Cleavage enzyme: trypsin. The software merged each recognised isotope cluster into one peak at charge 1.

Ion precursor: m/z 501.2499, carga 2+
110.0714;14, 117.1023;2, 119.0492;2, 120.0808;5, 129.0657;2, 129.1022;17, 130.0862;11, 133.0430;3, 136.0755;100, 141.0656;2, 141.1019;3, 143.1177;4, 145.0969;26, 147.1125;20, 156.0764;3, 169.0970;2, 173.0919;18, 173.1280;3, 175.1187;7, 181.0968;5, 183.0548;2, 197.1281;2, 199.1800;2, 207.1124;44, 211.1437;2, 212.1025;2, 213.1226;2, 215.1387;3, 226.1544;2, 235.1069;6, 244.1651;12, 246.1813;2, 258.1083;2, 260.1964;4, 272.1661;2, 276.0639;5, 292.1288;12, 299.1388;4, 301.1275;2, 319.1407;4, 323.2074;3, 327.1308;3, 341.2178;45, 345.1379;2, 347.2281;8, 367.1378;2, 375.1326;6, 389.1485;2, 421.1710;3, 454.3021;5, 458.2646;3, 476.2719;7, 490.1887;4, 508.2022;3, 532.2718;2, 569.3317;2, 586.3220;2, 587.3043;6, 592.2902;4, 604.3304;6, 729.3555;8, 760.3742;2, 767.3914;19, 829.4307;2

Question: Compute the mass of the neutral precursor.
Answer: 1000.485 Da = 2 × (m/z − 1.00728).

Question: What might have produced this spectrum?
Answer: AYYQESIK [99%]

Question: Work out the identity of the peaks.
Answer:
y(1)-H2O 129.1022
y(1)-NH3 130.0862
immonium Y 136.0755
y(1) 147.1125
a(2) 207.1124
b(2) 235.1069
internal-QE 258.1083
y(2) 260.1964
internal-YQ 292.1288
internal-YY-CO 299.1388
internal-YY 327.1308
internal-QES 345.1379
y(3) 347.2281
internal-YQE 421.1710
y(4)-H2O 458.2646
y(4) 476.2719
internal-YQES 508.2022
y(5)-H2O 586.3220
y(5)-NH3 587.3043
y(5) 604.3304
y(6) 767.3914